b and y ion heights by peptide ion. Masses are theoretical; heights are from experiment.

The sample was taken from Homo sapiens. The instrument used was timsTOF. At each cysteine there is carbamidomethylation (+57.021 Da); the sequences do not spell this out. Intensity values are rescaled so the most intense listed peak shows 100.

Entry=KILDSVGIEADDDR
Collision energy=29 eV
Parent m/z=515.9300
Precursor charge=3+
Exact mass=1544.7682
mz | height | assignment
--- | --- | ---
242.186 | 40 | b(2)
290.146 | 32 | y(2)
405.173 | 70 | y(3)
470.297 | 63 | b(4)
520.200 | 62 | y(4)
557.329 | 62 | b(5)
591.237 | 77 | y(5)
656.398 | 26 | b(6)
713.419 | 95 | b(7)
720.279 | 100 | y(6)
826.503 | 57 | b(8)
833.364 | 30 | y(7)
890.385 | 8 | y(8)
955.546 | 39 | b(9)

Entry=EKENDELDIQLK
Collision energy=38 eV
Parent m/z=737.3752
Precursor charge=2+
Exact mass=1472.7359
mz | height | assignment
--- | --- | ---
258.145 | 66 | b(2)
387.187 | 57 | b(3)
388.255 | 63 | y(3)
501.230 | 53 | b(4)
501.340 | 100 | y(4)
616.257 | 92 | b(5)
616.366 | 73 | y(5)
729.451 | 69 | y(6)
745.300 | 13 | b(6)
858.384 | 11 | b(7)
858.493 | 52 | y(7)
973.411 | 30 | b(8)
1086.495 | 89 | b(9)
1087.563 | 45 | y(9)
1214.554 | 75 | b(10)
1216.606 | 44 | y(10)

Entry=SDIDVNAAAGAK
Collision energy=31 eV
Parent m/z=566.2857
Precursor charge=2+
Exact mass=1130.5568
mz | height | assignment
--- | --- | ---
316.150 | 35 | b(3)
346.208 | 63 | y(4)
417.246 | 14 | y(5)
431.177 | 25 | b(4)
488.283 | 33 | y(6)
530.246 | 23 | b(5)
602.326 | 60 | y(7)
701.394 | 46 | y(8)
715.326 | 26 | b(7)
816.421 | 100 | y(9)
857.400 | 52 | b(9)
929.505 | 51 | y(10)
1044.532 | 23 | y(11)

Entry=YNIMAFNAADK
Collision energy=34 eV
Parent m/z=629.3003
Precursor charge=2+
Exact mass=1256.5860
mz | height | assignment
--- | --- | ---
278.114 | 52 | b(2)
665.325 | 76 | y(6)
736.362 | 68 | y(7)
867.403 | 100 | y(8)
980.487 | 57 | y(9)
1094.530 | 67 | y(10)

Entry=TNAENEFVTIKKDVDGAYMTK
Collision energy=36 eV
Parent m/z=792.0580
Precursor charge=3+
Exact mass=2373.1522
mz | height | assignment
--- | --- | ---
248.160 | 5 | y(2)
287.135 | 37 | b(3)
379.201 | 68 | y(3)
416.178 | 58 | b(4)
542.264 | 31 | y(4)
628.321 | 32 | y(11)++
659.263 | 6 | b(6)
670.323 | 38 | y(6)
684.863 | 47 | y(12)++
735.387 | 19 | y(13)++
745.878 | 38 | b(13)++
784.921 | 34 | y(14)++
785.350 | 32 | y(7)
858.455 | 46 | y(15)++
884.418 | 24 | y(8)
905.400 | 30 | b(8)
922.977 | 54 | y(16)++
979.998 | 64 | y(17)++
998.487 | 32 | b(18)++
999.445 | 13 | y(9)
1006.448 | 5 | b(9)
1044.520 | 47 | y(18)++
1080.038 | 100 | y(19)++
1114.531 | 27 | b(20)++
1119.532 | 19 | b(10)
1127.540 | 25 | y(10)
1137.060 | 39 | y(20)++

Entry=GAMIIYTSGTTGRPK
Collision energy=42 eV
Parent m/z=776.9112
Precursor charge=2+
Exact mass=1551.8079
mz | height | assignment
--- | --- | ---
260.106 | 42 | b(3)
373.190 | 100 | b(4)
486.274 | 19 | b(5)
558.336 | 68 | y(5)
649.338 | 61 | b(6)
659.383 | 47 | y(6)
716.405 | 39 | y(7)
803.437 | 34 | y(8)
904.485 | 44 | y(9)
1067.548 | 46 | y(10)
1180.632 | 44 | y(11)
1309.657 | 49 | b(13)

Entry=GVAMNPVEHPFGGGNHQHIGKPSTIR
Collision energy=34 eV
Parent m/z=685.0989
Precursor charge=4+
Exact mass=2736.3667
mz | height | assignment
--- | --- | ---
228.134 | 24 | b(3)
287.171 | 34 | y(5)++
359.175 | 21 | b(4)
389.251 | 24 | y(3)
473.218 | 22 | b(5)
476.283 | 14 | y(4)
504.801 | 27 | y(9)++
568.830 | 30 | y(10)++
573.336 | 80 | y(5)
637.360 | 33 | y(11)++
669.339 | 20 | b(7)
675.817 | 27 | b(14)++
694.381 | 22 | y(12)++
701.430 | 24 | y(6)
722.892 | 23 | y(13)++
732.838 | 54 | b(15)++
751.403 | 26 | y(14)++
758.452 | 96 | y(7)
779.914 | 41 | y(15)++
798.381 | 15 | b(8)
801.368 | 22 | b(16)++
853.448 | 26 | y(16)++
871.536 | 39 | y(8)
901.974 | 100 | y(17)++
935.440 | 17 | b(9)
970.504 | 3 | y(18)++
1008.595 | 25 | y(9)
1035.025 | 33 | y(19)++
1084.559 | 41 | y(20)++
1133.085 | 35 | y(21)++
1136.653 | 17 | y(10)
1273.712 | 25 | y(11)
1387.755 | 9 | y(12)

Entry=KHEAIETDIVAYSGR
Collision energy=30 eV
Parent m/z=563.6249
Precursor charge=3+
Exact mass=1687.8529
mz | height | assignment
--- | --- | ---
319.172 | 12 | y(3)
354.687 | 73 | b(6)++
462.725 | 66 | b(8)++
466.241 | 6 | b(4)
482.236 | 62 | y(4)
519.267 | 56 | b(9)++
553.273 | 48 | y(5)
555.775 | 48 | y(10)++
568.801 | 59 | b(10)++
579.325 | 43 | b(5)
652.341 | 100 | y(6)
708.367 | 49 | b(6)
765.425 | 27 | y(7)
809.415 | 5 | b(7)
880.452 | 29 | y(8)
924.442 | 43 | b(8)
1037.526 | 45 | b(9)

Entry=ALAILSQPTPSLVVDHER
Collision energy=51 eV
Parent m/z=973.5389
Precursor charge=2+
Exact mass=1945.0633
mz | height | assignment
--- | --- | ---
256.166 | 50 | b(3)
369.250 | 100 | b(4)
441.220 | 30 | y(3)
482.334 | 49 | b(5)
556.247 | 42 | y(4)
569.366 | 38 | b(6)
655.316 | 32 | y(5)
697.424 | 55 | b(7)
754.384 | 56 | y(6)
1051.553 | 54 | y(9)
1079.609 | 24 | b(11)
1249.654 | 30 | y(11)
1377.712 | 30 | y(12)
1464.744 | 12 | y(13)

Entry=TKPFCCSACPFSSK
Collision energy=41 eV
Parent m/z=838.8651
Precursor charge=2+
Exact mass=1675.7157
mz | height | assignment
--- | --- | ---
321.177 | 79 | y(3)
468.245 | 62 | y(4)
565.298 | 57 | y(5)
634.302 | 36 | b(5)
725.329 | 100 | y(6)
796.366 | 76 | y(7)
883.398 | 47 | y(8)
1043.428 | 79 | y(9)
1112.432 | 72 | b(9)
1447.580 | 41 | y(12)

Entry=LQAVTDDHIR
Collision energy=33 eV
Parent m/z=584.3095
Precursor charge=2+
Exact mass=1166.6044
mz | height | assignment
--- | --- | ---
242.150 | 27 | b(2)
288.203 | 8 | y(2)
313.187 | 17 | b(3)
412.255 | 8 | b(4)
425.262 | 16 | y(3)
540.289 | 12 | y(4)
655.316 | 11 | y(5)
756.363 | 85 | y(6)
855.432 | 21 | y(7)
880.416 | 2 | b(8)
926.469 | 100 | y(8)
993.500 | 10 | b(9)
1054.528 | 4 | y(9)

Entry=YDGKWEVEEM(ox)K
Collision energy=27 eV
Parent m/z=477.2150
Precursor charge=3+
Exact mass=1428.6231
mz | height | assignment
--- | --- | ---
279.098 | 49 | b(2)
294.148 | 60 | y(2)
423.191 | 19 | y(3)
483.715 | 47 | y(7)++
547.763 | 52 | y(8)++
552.233 | 34 | y(4)
568.748 | 100 | b(9)++
576.274 | 35 | y(9)++
779.336 | 35 | b(6)
966.424 | 14 | y(7)